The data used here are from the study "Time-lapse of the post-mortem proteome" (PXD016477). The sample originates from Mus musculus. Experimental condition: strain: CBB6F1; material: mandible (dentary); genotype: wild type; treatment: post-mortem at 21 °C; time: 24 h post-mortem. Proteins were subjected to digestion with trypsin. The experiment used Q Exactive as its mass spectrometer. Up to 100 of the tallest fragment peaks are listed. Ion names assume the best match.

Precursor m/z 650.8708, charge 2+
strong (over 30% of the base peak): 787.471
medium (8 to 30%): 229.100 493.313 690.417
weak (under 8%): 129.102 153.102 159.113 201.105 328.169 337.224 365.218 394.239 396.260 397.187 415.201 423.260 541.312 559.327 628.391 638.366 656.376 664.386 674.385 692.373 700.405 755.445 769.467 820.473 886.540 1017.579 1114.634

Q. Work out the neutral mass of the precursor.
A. 1299.727 Da = 2 × (m/z − 1.00728).

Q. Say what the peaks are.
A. y3 +KYL = 423.260 | y6 +PGI = 690.417 | y7 +P = 787.471 | y7^2 = 394.239 | y8 +V = 886.540 | y9 +M = 1017.579 | y10 +P = 1114.634 | b4 = 415.201 | b4-H2O = 397.187 | a2 = 159.113 | internal-PM-CO = 201.105 | internal-PM = 229.100 | internal-VPM = 328.169 | internal-PPGI = 365.218 | internal-PGIK = 396.260 | internal-PPGIK = 493.313 | internal-PGIKY = 559.327 | internal-PPGIKY = 656.376

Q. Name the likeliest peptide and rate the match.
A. SVPMVPPGIKYL, confident, 99%

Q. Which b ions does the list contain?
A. b4.

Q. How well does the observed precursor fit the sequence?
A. A theoretical m/z of 650.8703 puts the error at +0.7 ppm.